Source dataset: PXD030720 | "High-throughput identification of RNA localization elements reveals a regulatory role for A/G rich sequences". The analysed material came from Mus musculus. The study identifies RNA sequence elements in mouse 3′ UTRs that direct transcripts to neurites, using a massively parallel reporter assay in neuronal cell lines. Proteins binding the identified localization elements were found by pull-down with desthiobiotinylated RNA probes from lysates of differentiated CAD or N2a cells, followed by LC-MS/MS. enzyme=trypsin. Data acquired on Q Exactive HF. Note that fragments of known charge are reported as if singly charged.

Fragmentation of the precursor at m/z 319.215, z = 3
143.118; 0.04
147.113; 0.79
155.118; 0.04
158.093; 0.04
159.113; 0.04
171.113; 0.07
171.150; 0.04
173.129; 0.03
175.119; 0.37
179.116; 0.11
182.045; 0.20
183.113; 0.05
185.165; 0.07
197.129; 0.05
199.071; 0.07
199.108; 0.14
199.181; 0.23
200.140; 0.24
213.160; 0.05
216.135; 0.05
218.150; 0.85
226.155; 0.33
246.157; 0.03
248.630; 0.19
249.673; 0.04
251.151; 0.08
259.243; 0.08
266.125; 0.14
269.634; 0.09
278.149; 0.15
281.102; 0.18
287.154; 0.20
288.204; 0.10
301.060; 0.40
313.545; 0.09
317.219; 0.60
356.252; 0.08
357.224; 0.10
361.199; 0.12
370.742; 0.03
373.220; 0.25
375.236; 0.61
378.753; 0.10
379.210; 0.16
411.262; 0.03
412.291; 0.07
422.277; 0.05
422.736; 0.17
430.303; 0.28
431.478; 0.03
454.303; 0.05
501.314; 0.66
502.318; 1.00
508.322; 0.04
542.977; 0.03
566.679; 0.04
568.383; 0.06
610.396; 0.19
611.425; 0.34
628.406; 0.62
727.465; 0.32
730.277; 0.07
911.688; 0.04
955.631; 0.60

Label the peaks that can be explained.
147.113 → y1
218.150 → y2
317.219 → y3
159.113 → y3++
430.303 → y4
628.406 → y6
378.753 → y7++
200.140 → b2
412.291 → y4-H2O
610.396 → y6-H2O
183.113 → b2-NH3
508.322 → b5-H2O
955.631 → precursor
411.262 → PTLV internal

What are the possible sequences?
AKKPTLVAK (99%)

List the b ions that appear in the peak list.
b2.

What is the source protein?
Elongation factor 1-delta (Eef1d, P57776), residues 187 to 195.

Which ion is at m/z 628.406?
It is y6 at m/z 628.406: the last 6 residues (PTLVAK), charge 1+.

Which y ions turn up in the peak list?
y1, y2, y3, y4, y6 and y7.